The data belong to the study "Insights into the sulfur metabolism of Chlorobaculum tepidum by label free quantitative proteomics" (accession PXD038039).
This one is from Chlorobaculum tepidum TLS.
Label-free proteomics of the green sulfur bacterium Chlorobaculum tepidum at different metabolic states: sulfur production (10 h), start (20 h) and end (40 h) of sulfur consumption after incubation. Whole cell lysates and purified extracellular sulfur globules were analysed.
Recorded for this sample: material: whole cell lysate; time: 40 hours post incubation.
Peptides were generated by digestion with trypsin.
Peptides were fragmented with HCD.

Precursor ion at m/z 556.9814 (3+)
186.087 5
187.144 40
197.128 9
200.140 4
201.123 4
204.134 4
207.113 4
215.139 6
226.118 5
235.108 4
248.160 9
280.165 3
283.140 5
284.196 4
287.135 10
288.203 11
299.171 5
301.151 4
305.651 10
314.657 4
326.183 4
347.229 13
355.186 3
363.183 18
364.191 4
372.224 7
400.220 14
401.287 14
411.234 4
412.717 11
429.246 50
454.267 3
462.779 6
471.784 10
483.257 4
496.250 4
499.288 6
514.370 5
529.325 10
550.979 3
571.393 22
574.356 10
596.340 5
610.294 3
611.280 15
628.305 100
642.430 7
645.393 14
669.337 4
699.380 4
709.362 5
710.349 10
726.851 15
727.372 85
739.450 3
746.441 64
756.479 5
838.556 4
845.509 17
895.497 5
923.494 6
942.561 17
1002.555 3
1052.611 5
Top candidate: QDRLDVPVTANIVTK
Probability: 99%
Other possibilities: none
Modified residues: none | Monoisotopic mass: 1667.9206 Da | Matched intensity: 63% | Cleavages seen: 8 of 14 | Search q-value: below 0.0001 | Protein match: Ferric siderophore receptor, putative, TonB receptor family (CT1953, Q8KB41) | Location: 132-146 | Measured neutral mass: 1667.922 Da | Order not shown by the fragments: Q1-D5, N11-I12, T14-K15
Fragment assignments: y2 248.16 | y3 347.23 | y5 574.36 | y6 645.39 | y7 746.44 | y8 845.51 | y9 942.56 | y9^2 471.78 | b5 628.31 | b5^2 314.66 | b6 727.37 | b6^2 364.19 | b7^2 412.72 | b8 923.49 | y9-H2O^2 462.78 | b4-NH3 496.25 | b5-H2O 610.29 | b5-NH3 611.28 | b5-H2O^2 305.65 | b6-H2O 709.36 | b6-NH3 710.35 | b6-H2O^2 355.19 | a6 699.38 | a8 895.50 | parent-H2O^3 550.98 | internal AN 186.09 | internal VP 197.13 | internal VT 201.12 | internal TAN 287.14 | internal ANI 299.17 | internal TANI 400.22 | internal PVTAN 483.26 | internal PVTANI 596.34